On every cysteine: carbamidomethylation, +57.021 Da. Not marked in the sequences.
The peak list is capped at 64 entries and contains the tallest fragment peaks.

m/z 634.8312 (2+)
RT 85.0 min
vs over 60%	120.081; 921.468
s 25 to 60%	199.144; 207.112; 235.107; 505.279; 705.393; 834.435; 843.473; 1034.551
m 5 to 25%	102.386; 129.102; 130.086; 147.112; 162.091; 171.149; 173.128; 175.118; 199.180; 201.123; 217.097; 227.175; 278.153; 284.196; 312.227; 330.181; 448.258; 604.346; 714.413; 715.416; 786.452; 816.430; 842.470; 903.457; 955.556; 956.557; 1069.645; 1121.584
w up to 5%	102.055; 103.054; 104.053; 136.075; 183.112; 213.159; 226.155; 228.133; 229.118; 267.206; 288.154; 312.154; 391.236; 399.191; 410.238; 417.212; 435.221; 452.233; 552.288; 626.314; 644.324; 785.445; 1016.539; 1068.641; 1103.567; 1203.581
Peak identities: y1 at 147.112, y2 at 278.153, y3 at 391.236, y4 at 448.258, y5 at 505.279, y6 at 604.346, y7 at 705.393, y8 at 834.435, y9 at 921.468, y10 at 1034.551, y11 at 1121.584, b2 at 235.107, b4 at 435.221, y1-H2O at 129.102, y1-NH3 at 130.086, y8-H2O at 816.430, y9-H2O at 903.457, y9-H2O 2+ at 452.233, y10-H2O at 1016.539, y11-H2O at 1103.567, y11-H2O 2+ at 552.288, b2-H2O at 217.097, b3-H2O at 330.181, b4-H2O at 417.212, a2 at 207.112, prec-NH3 2+ at 626.314, SL-CO internal at 173.128, SL-H2O internal at 183.112, SL internal at 201.123, GGL internal at 228.133, SLS internal at 288.154, Imm-E at 102.055, Imm-M at 104.053, Imm-F at 120.081
Rank 1: FSLSETVGGLMK (high)
Modified residues: none
Elemental formula: C56H93N13O18S
Precursor mass error: -0.3 ppm
Intensity explained: 64%
Cleavages seen: 11 of 11
Precursor neutral mass: 1267.648 Da
Order not shown by the fragments: none
Probably co-isolated: VVLLGAPLTLDR, charge 2, m/z 633.89; its peaks: y1 at 175.118, b2 at 199.144, b3 at 312.227, y6 at 714.413, y7 at 785.445, y8 at 842.470, y9 at 955.556, y10 at 1068.641

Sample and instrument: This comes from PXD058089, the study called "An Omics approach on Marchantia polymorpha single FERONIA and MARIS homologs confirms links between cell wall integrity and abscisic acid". Species of origin: Marchantia polymorpha. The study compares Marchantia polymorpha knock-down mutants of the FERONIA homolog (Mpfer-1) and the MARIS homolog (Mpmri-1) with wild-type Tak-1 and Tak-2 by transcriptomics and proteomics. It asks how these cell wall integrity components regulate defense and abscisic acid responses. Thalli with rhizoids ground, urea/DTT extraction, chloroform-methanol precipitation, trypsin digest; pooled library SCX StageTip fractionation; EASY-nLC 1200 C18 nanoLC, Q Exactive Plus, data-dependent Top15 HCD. The protease here was trypsin. Instrument and fragmentation method: Q Exactive Plus, HCD.